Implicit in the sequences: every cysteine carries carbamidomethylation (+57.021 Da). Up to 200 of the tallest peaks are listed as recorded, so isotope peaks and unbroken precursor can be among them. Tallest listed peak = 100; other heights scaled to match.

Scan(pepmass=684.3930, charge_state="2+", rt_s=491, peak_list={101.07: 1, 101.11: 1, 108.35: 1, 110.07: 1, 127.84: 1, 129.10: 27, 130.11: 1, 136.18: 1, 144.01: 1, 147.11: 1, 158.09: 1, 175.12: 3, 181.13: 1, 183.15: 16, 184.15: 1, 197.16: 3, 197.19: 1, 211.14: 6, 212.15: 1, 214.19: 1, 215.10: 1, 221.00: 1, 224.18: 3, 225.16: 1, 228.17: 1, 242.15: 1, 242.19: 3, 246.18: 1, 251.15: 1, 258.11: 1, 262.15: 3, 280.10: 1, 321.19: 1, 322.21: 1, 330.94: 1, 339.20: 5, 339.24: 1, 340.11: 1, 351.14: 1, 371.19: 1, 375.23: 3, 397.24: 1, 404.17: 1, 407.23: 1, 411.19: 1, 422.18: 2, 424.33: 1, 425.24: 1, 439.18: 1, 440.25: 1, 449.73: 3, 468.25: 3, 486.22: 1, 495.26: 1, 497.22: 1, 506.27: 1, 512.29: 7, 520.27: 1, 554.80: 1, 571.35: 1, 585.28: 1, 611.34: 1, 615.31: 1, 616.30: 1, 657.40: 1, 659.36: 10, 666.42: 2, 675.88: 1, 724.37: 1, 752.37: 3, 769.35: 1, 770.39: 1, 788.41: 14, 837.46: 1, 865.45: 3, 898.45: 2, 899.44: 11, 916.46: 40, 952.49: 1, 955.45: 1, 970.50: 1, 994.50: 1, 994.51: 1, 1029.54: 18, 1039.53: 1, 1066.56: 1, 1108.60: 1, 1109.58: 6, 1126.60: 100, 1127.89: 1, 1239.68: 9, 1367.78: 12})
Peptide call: KLPIQEFHLSR 99%
Elemental formula: C63H102N18O16
Error: -0.5 ppm
Bonds covered: 10 of 10
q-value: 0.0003
Order not shown by the fragments: none
Peak annotations: Q immonium 101.07; a1 101.11; H immonium 110.07; y1-NH3 158.09; y1 175.12; internal LP-CO 183.15; internal LP-CO M+1 184.15; internal LP 211.14; internal LP M+1 212.15; a2 214.19; b2-H2O 224.18; b2-NH3 225.16; internal IQ 242.15; b2 242.19; internal HL 251.15; internal QE 258.11; y2 262.15; b3-NH3 322.21; internal PIQ 339.20; b3 339.24; internal IQE 371.19; y3 375.23; y7-H2O++ 449.73; internal PIQE 468.25; y4-NH3 495.26; y8-H2O++ 506.27; y4 512.29; y9-H2O++ 554.80; y10-H2O++ 611.34; internal PIQEF 615.31; y5 659.36; precursor-NH3++ 675.88; internal PIQEFH 752.37; y6 788.41; y7-H2O 898.45; y7-NH3 899.44; y7 916.46; y8 1029.54; y9-H2O 1108.60; y9-NH3 1109.58; y9 1126.60; y10 1239.68; precursor 1367.78

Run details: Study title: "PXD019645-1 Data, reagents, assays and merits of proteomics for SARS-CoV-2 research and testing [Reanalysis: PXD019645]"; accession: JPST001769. enzyme=trypsin. MS/MS acquired on Orbitrap Fusion Lumos.